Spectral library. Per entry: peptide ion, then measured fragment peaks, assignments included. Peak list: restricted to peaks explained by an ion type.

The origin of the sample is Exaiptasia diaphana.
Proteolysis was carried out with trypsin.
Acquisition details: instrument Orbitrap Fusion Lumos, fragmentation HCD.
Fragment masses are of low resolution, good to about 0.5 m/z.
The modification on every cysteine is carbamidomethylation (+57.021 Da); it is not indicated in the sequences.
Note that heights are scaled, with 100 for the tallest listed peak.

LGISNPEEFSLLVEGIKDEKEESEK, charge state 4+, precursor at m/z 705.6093
120.1 50 Imm-F
147.1 20 y1
171.2 13 b2
485.2 22 b5
700.5 12 b13^2
711.1 37 y12^2
749.3 13 y6
760.6 70 y13^2
779.4 100 y20^3
816.9 41 y14^2
840.5 17 b8
873.7 30 y15^2
971.6 22 b18^2
990.8 41 y17^2
993.5 17 y8
1055.3 48 y18^2
1119.8 13 y19^2
1121.7 16 y9
1168.3 37 y20^2
Assignment confidence: confident, 99%

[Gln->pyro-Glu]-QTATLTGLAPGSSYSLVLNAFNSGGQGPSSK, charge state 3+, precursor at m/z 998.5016
120.2 20 Imm-F
136.1 22 Imm-Y
284.2 11 b3
357.2 19 a4
367.2 100 b4-18
385.2 65 b4
386.2 18 b4 iso1
418.3 23 y4
457.3 15 y5-18
470.3 11 a5
475.3 54 y5
476.3 14 y5 iso1
480.3 58 b5-18
498.3 37 b5
499.3 11 b5 iso1
581.3 39 b6-18
582.4 12 b6-18 iso1
586.3 12 y6-17
599.4 41 b6
600.3 19 b6 iso1
603.4 12 y6
638.4 80 b7-18
639.4 32 b7-18 iso1
656.4 32 b7
657.3 17 b7 iso1
660.4 16 y7
717.4 33 y8
718.4 16 y8 iso1
769.5 21 b8
804.4 34 y9
805.5 20 y9 iso1
822.5 18 b9-18
840.5 13 b9
901.5 11 y10-17
918.4 41 y10
1065.6 56 y11
1066.5 31 y11 iso1
1077.8 49 y22^2
1136.6 39 y12
1137.5 23 y12 iso1
1233.6 14 y13-17
1250.6 47 y13
1251.6 33 y13 iso1
1363.7 44 y14
1364.7 31 y14 iso1
1462.8 17 y15
1463.8 11 y15 iso1
Assignment confidence: confident, 99%

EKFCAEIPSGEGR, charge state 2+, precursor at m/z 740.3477
120.1 15 Imm-F
175.2 22 y1
232.2 19 y2
240.2 43 b2-18
258.2 20 b2
361.2 12 y3
387.3 17 b3-18
400.3 12 y4-18
405.3 27 b3
585.4 15 y6-17
602.4 100 y6
603.4 25 y6 iso1
636.4 12 b5
715.5 31 y7
716.5 12 y7 iso1
731.6 20 parent-18^2
765.4 11 b6
844.5 34 y8
845.4 10 y8 iso1
878.4 21 b7
915.5 59 y9
916.5 19 y9 iso1
1075.6 69 y10
1076.5 22 y10 iso1
1222.6 58 y11
1223.6 28 y11 iso1
Assignment confidence: confident, 99%

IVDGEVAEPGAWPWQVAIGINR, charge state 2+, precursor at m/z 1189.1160
185.2 12 a2
272.2 9 y2-17
289.3 9 y2
300.2 11 a3
328.2 13 b3
357.2 16 a4
384.2 12 y3-18
385.2 12 b4
459.3 37 y4
460.2 10 y4 iso1
486.3 17 a5
514.4 23 b5
554.4 9 y5-18
572.4 20 y5
585.3 18 a6
613.4 13 b6
643.4 26 y6
644.5 11 y6 iso1
742.4 14 y7
813.4 9 b8
870.5 10 y8
1153.7 100 y10
1154.7 57 y10 iso1
1339.7 28 y11
1340.8 21 y11 iso1
1564.9 54 y14
1565.9 51 y14 iso1
Assignment confidence: confident, 99%

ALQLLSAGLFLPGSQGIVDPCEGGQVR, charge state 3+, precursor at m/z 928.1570
120.1 10 Imm-F
175.1 6 y1
185.1 6 b2
313.2 17 b3
409.3 6 b4-17
426.4 16 b4
452.0 23 y8^2
516.3 11 y5
539.5 9 b5
645.3 5 y6
736.4 10 b8-18
754.4 28 b8
755.5 13 b8 iso1
805.5 9 y7
828.6 24 y16^2
850.6 6 b9-17
867.5 14 b9
868.5 9 b9 iso1
884.5 6 y8-18
885.3 9 y17^2
902.4 100 y8
903.5 44 y8 iso1
997.6 6 b10-17
1014.6 9 b10
1017.5 33 y9
1018.4 15 y9 iso1
1116.6 27 y10
1117.6 19 y10 iso1
1286.8 11 y12
1287.7 6 y12 iso1
Assignment confidence: confident, 99%